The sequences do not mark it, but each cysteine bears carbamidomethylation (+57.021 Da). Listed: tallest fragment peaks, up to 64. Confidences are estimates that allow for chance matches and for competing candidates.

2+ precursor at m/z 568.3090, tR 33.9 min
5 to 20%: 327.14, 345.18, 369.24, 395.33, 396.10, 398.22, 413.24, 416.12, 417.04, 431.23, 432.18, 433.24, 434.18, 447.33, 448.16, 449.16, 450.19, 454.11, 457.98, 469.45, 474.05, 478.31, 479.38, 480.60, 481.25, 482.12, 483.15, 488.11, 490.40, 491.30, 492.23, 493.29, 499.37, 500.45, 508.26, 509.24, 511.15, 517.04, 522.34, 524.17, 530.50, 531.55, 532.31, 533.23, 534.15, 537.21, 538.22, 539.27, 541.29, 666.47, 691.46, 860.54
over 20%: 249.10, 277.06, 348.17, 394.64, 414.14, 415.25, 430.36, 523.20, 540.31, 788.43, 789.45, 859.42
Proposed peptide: LYAPSSSVGVR [99%]
Precursor mass error: +0.1 ppm; Intensity explained: 41%; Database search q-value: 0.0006; Taxon: Trypanosoma cruzi; Precursor neutral mass: 1134.603 Da; Residues whose order the peaks leave open: L1-Y2, V8-R11
Peak identities: 249.10 (a2) | 277.06 (b2) | 348.17 (b3) | 394.64 (y8^2+) | 413.24 (y4-NH3) | 430.36 (y4) | 431.23 (y4 13C) | 499.37 (y5-H2O) | 532.31 (b5) | 691.46 (y7) | 788.43 (y8) | 789.45 (y8 13C) | 859.42 (y9) | 860.54 (y9 13C)

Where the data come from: The sample material stems from Trypanosoma cruzi Dm28c. Affinity-purified proteins were run into 4–12% NuPAGE gel, silver-stained, excised and digested in-gel with trypsin; peptides were analysed by nano LC-MS/MS on C18 with an Orbitrap (data-dependent CID). Conditions of this sample: strain: Dm28c; genotype: wild type. Enzymatic digestion was performed using trypsin. Recorded on LTQ Orbitrap XL ETD. Fragment m/z values are accurate only to about 0.5.